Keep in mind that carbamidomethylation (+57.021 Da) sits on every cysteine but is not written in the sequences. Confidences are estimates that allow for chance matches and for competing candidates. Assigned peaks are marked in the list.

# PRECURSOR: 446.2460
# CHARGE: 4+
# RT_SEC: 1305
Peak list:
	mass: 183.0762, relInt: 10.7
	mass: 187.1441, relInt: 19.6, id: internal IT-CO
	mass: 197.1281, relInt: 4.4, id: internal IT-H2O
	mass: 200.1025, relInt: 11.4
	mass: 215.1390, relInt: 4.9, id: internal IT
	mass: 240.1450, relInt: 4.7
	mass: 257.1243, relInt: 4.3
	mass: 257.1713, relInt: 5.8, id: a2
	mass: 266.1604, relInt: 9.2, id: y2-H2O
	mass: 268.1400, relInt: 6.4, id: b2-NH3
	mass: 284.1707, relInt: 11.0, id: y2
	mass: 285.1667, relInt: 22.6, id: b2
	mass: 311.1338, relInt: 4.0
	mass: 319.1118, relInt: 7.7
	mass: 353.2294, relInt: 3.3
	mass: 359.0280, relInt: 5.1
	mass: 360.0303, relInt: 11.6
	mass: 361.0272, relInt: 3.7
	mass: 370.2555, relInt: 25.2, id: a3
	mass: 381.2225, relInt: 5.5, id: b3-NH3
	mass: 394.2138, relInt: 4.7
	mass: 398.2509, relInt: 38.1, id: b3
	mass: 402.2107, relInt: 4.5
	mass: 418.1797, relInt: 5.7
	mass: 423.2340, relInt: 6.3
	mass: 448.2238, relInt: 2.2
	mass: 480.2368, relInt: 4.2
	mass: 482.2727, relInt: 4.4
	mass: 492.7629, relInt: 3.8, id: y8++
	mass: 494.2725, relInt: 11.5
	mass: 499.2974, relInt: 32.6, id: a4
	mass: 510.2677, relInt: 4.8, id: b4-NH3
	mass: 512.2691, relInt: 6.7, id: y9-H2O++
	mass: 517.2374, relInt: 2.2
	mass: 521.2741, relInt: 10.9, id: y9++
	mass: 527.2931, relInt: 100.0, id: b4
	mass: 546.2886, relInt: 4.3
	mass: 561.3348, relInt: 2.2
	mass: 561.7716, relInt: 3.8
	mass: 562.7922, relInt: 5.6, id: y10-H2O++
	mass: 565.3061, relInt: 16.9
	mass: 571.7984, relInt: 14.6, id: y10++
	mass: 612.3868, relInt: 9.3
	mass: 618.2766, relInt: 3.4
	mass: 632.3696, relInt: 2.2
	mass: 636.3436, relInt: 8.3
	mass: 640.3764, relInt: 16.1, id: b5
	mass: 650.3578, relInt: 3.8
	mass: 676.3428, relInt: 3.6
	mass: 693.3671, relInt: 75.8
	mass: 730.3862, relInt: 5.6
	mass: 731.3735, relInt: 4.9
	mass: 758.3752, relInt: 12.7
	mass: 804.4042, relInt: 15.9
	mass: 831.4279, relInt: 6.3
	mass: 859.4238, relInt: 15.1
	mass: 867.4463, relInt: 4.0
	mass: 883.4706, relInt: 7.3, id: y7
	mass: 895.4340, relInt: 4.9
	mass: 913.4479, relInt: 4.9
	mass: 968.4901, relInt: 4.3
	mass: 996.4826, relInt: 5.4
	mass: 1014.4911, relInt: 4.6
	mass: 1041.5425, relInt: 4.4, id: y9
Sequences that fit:
1. RQLEITGTSDRLQHK - very strong
Formula: C74H128N26O25; Calculated mass: 1780.9544 Da; Intensity explained: 52%; Cleavages seen: 8 of 14; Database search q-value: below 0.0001; Protein match: Asparagine synthetase a (LMXM_26_0830, E9AY61); Organism: Leishmania mexicana; Observed mass: 1780.955 Da

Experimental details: Source organism: Leishmania mexicana MHOM/GT/2001/U1103. The sample: strain: MHOM/GT/2001/U1103 Cas9 T7; material: flagellar skeletons (axonemes) of promastigotes; genotype: parental (Cas9 T7); extract: detergent- and salt-insoluble flagellar skeleton fraction. Enzyme used for proteolysis: trypsin. Instrument: Q Exactive, HCD.